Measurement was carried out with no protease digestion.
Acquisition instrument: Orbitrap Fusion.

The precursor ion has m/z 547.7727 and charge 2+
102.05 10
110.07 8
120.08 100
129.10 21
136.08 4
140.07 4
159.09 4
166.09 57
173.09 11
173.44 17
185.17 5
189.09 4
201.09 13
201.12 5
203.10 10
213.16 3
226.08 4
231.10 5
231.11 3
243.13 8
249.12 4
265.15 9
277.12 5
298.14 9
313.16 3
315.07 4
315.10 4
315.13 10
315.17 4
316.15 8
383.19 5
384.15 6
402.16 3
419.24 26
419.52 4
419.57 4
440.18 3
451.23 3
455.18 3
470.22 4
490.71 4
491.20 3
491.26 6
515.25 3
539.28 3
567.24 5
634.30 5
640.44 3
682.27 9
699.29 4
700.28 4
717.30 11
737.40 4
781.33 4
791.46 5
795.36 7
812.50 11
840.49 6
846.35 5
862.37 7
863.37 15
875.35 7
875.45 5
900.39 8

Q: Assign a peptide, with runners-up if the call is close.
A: AENSLDSLVF
Reliability: near certain, 99%

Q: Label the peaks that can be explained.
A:
166.09 y1
265.15 y2
201.09 b2
315.13 b3
402.16 b4
515.25 b5
717.30 b7
384.15 b4-18
699.29 b7-18
700.28 b7-17
173.09 a2
185.17 int. LV-28
201.12 int. SL
213.16 int. LV
298.14 int. SLD-18
315.17 int. NSL
316.15 int. SLD
102.05 imm(E)
120.08 imm(F)

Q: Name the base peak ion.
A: That peak, m/z 120.08, is imm(F): the immonium ion of phenylalanine.

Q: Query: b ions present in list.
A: b2, b3, b4, b5 and b7.

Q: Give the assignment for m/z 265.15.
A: The peak at m/z 265.15 comes from y2, that is, the last 2 residues (VF), charge 1+.

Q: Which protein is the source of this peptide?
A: Neuron navigator 2 (NAV2, Q8IVL1), residues 2122 to 2131.